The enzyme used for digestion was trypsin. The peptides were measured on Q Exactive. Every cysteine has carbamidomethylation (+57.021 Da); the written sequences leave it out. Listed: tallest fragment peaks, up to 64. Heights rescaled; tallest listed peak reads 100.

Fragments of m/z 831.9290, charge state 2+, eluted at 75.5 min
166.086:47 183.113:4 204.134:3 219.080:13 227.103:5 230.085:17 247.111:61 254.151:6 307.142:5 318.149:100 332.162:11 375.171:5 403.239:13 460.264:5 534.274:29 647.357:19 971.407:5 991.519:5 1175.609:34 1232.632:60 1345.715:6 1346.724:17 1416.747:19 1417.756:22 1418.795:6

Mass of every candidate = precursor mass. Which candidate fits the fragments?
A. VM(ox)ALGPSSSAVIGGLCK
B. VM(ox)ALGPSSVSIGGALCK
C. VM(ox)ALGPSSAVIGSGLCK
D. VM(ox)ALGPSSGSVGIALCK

Pick A, VM(ox)ALGPSSSAVIGGLCK.

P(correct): 99%
Marked peaks:
183.113  b2-CH4SO
219.080  int(M(ox)A)
247.111  b2
254.151  b3-CH4SO
307.142  y2
318.149  b3
332.162  int(M(ox)AL)
534.274  y5
647.357  y6
991.519  y10
1175.609  y12
1232.632  y13
1345.715  y14
1416.747  y15
1417.756  y15 isotope